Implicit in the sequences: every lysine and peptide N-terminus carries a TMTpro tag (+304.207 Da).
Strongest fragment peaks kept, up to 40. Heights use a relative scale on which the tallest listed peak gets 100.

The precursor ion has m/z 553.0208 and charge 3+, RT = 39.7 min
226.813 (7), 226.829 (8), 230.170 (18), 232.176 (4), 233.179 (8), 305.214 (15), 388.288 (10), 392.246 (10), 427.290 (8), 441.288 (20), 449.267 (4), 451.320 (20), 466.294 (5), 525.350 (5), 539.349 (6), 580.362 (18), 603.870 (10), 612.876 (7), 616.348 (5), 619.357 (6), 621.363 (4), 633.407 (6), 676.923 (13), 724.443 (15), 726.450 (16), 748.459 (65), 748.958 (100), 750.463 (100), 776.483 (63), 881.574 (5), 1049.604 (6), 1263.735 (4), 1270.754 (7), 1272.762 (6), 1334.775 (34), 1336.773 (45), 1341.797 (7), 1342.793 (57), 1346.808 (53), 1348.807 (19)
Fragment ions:
451.320 y1 +K
580.362 y2 +E
776.483 y4 +PV
633.407 y6^2+ +GK
392.246 b1 +S
449.267 b2 +G
881.574 b3 +K
441.288 b3^2+
539.349 b5^2+ +PV
603.870 b6^2+ +E
305.214 whole tag
Proposed peptide: SGKPVEK (confident)
Mods: only the fixed ones
Formula: C56[13C]21H132N12[15N]6O20
Theoretical neutral mass: 1656.0392 Da
Error: +0.8 ppm
Matched intensity: 22%
Bonds covered: 5 of 6
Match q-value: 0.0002
Protein match: Multifunctional fusion protein (rsfS, Q6MGS6)
Protein positions: 190-196
Residues the ladder does not order: P4-V5

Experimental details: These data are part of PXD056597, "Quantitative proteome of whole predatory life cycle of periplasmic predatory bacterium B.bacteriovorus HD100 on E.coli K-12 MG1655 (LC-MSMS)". The biological source of the sample is Bdellovibrio bacteriovorus HD100. Experimental condition: strain: HD100 and K-12 MG1655; material: cell pellet; genotype: wild type; medium: Ca/HEPES buffer. The sample was digested using trypsin. The data come from Orbitrap Fusion Lumos.